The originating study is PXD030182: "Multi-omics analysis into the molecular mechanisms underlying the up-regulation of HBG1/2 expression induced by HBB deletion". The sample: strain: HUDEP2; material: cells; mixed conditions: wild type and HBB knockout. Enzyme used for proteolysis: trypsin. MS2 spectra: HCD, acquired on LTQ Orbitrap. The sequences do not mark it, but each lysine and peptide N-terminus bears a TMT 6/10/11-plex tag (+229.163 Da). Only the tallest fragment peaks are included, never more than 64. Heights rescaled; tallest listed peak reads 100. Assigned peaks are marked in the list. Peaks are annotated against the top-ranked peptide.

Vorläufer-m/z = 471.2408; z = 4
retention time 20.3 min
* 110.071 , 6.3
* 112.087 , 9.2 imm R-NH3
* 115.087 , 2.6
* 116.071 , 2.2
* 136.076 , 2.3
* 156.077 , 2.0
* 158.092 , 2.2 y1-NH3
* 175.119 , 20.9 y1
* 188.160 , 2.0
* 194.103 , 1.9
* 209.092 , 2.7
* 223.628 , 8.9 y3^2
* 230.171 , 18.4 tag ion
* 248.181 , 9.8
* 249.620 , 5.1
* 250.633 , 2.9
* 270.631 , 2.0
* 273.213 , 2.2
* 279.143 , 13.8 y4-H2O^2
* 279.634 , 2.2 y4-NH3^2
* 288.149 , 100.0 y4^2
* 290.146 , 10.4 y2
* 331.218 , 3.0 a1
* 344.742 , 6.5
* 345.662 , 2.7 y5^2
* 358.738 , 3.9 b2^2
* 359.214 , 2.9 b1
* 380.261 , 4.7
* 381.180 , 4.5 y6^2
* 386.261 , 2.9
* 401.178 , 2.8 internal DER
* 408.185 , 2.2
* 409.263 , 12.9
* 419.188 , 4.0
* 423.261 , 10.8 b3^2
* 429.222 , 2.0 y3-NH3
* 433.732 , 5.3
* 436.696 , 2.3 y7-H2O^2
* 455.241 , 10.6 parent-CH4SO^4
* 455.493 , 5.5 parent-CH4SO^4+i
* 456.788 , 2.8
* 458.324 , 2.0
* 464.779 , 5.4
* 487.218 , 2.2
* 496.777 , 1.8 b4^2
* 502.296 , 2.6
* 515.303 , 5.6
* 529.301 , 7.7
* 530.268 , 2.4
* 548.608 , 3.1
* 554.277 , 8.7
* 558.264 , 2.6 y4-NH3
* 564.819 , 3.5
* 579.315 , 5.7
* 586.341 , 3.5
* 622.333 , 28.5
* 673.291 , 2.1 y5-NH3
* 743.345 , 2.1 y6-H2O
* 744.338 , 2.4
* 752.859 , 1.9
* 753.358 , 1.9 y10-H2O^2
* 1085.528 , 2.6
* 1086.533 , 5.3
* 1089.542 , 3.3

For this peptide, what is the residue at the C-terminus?
Residue: arginine (R).

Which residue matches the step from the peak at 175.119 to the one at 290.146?
Difference 115.027, in line with aspartate (D) (residue mass 115.027).

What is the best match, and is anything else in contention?
  EKEM[Oxidation]EADERDR 99%